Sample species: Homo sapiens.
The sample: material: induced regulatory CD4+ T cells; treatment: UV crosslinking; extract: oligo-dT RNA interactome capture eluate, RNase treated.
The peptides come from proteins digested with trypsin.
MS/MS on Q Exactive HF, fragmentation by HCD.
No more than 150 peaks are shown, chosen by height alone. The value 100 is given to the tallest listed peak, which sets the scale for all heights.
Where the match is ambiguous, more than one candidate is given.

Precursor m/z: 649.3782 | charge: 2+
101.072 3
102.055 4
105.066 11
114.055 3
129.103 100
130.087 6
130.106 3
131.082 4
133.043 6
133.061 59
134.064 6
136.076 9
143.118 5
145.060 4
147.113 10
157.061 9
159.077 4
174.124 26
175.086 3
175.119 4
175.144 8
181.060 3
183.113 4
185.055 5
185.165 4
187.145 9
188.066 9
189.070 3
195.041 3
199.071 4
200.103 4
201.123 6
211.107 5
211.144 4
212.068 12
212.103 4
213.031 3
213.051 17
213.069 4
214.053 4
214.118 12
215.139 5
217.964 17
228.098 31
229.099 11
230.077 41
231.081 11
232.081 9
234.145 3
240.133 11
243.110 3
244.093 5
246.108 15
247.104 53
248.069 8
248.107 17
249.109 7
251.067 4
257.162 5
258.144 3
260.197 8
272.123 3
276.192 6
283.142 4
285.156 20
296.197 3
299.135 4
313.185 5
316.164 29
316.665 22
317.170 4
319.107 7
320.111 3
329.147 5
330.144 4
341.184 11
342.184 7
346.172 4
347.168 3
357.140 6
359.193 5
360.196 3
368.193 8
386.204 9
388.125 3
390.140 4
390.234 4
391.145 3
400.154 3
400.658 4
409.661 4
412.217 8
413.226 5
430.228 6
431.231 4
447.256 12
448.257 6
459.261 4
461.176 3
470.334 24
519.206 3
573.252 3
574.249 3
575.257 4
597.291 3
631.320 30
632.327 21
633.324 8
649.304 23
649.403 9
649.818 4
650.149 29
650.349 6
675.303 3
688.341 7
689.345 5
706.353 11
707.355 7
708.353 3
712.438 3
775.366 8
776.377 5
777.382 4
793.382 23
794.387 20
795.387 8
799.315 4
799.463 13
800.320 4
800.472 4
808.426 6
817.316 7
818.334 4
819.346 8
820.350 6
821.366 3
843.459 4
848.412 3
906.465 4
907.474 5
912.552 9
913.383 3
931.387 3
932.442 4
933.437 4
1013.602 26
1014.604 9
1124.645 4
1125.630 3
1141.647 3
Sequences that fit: {"(cam)-VQTLSNQPLLK": "75%"}
Measured neutral mass: 1296.742 Da
Peak labels: 101.072 Q immonium, 129.103 a1, 130.087 y1-NH3, 130.106 a1 13C, 147.113 y1, 257.162 a2, 260.197 y2, 285.156 b2, 368.193 b3-H2O, 386.204 b3, 430.228 int. QTLS, 470.334 y4, 712.438 y6, 799.463 y7, 800.472 y7 13C, 907.474 b8-H2O, 912.552 y8, 1013.602 y9, 1014.604 y9 13C, 1141.647 y10